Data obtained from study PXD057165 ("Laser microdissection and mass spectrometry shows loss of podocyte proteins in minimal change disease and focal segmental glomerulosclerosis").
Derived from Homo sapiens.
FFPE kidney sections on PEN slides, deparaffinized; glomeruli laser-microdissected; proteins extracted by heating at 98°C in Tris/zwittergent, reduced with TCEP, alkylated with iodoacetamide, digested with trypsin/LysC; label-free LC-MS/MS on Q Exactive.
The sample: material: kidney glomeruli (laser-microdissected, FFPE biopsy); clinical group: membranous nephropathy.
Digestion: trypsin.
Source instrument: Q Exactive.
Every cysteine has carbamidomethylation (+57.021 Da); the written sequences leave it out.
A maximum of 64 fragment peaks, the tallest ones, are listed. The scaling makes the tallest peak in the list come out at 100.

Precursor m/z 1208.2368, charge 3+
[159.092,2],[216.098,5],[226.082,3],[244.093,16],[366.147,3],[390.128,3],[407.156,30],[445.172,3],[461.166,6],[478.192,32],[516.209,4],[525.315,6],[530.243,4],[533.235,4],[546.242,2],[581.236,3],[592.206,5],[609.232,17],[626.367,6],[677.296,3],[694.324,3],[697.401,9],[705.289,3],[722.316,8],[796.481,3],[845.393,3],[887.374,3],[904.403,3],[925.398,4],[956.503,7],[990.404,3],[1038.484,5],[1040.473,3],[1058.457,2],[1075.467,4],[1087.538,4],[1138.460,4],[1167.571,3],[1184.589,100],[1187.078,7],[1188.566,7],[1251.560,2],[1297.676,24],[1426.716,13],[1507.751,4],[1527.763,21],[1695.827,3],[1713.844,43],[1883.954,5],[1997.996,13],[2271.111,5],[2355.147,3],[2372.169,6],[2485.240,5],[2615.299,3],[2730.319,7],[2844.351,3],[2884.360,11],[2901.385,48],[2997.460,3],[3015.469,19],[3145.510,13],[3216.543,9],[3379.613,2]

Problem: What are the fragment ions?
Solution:
1184.589 y10
2901.385 y25
1713.844 y14
478.192 b4
407.156 b3
1297.676 y11
1527.763 y13
609.232 b5
244.093 b2
1997.996 y17
1426.716 y12
3145.510 y27
2884.360 y25-NH3
697.401 y6
3216.543 y28
722.316 b6
956.503 y8
2730.319 y23
626.367 y5
2372.169 y20
525.315 y4
461.166 b4-NH3
2271.111 y19
2485.240 y21
1883.954 y16
592.206 b5-NH3
216.098 a2
1087.538 y9
1138.460 b10
1507.751 y26 2+
2844.351 y24
705.289 b6-NH3
1695.827 y14-H2O
581.236 a5
2355.147 y20-NH3
2997.460 y26-NH3
390.128 b3-NH3
226.082 b2-H2O
990.404 b9-NH3
366.147 internal YAM
1167.571 y10-NH3
694.324 a6
3379.613 y29
1251.560 b11
159.092 imm. W

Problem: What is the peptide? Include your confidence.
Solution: NEYAMIGNNMITCINGIWTELPMCVATHQLK (very high, 99%)